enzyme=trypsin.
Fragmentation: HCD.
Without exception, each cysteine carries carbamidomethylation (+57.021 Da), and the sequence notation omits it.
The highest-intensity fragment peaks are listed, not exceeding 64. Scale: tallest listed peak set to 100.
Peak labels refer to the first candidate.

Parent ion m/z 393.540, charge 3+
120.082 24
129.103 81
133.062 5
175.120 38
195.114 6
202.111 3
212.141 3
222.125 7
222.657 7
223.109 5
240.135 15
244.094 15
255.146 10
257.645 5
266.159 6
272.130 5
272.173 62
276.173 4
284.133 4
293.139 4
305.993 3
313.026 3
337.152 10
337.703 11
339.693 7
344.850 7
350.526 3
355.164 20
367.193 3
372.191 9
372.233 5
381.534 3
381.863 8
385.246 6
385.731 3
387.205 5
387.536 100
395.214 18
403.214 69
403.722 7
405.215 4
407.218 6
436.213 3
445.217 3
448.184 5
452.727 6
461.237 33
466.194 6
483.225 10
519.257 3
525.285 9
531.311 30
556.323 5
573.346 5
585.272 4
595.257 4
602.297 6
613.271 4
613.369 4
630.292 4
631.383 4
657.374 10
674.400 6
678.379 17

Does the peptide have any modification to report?
Modifications to report: none.

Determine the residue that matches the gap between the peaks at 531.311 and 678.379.
Measured gap 147.068 versus residue mass 147.068: a match to phenylalanine (F).

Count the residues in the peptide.
Its length is 9 residues.

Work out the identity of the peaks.
immonium F 120.082; y1 175.120; y3++ 202.111; b2-H2O 240.135; int. DQ 244.094; y2-NH3 255.146; y4-NH3++ 257.645; y4++ 266.159; y2 272.173; int. FK 276.173; y5++ 339.693; y8+++ 350.526; b3-H2O 355.164; int. KDQ 372.191; prec-H2O+++ 387.536; y6-NH3++ 395.214; y3 403.214; y6++ 403.722; b7-H2O++ 445.217; y7-NH3++ 452.727; y7++ 461.237; b4-H2O 483.225; int. KDQF 519.257; y8++ 525.285; y4 531.311; b5-H2O 630.292; y5 678.379

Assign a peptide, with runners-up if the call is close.
1. EKDQFKMPR - 0.99